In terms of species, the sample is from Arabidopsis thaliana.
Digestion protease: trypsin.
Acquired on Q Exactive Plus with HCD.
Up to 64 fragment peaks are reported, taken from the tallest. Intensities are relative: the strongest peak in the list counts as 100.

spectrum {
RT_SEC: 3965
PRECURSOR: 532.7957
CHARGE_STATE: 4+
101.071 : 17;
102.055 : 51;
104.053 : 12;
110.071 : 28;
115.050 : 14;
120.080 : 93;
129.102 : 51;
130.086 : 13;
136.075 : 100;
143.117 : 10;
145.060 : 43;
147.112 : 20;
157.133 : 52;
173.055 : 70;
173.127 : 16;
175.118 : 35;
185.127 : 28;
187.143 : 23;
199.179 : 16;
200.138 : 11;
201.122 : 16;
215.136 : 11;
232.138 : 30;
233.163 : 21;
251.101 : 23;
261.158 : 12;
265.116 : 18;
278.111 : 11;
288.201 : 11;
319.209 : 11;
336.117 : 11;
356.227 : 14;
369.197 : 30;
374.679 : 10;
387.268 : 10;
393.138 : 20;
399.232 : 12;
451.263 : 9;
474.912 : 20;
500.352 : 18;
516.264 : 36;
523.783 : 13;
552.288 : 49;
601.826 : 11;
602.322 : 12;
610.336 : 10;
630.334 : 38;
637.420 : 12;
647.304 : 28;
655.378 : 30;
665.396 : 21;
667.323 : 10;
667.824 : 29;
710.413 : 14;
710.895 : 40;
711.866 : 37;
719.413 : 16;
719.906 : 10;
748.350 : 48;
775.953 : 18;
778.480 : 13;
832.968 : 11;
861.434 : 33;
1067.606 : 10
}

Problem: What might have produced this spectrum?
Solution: LADYDIQK(gg)ESTLHLVLR
Probability correct: 90%

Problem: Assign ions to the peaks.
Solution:
  175.12 y(1) +R
  288.20 y(2) +L
  387.27 y(3) +V
  500.35 y(4) +L
  319.21 y(5)²⁺ +H
  1067.61 y(9)
  655.38 y(10)²⁺ +K(gg)
  719.41 y(11)²⁺ +Q
  775.95 y(12)²⁺ +I
  610.34 y(14)³⁺ +YD
  185.13 b(2) +LA
  710.90 y(11)-NH3²⁺
  157.13 a(2)
  101.07 imm. Q
  102.06 imm. E
  110.07 imm. H
  136.08 imm. Y

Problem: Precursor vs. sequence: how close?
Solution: Calculation gives m/z 532.7904, hence an error of +10.0 ppm.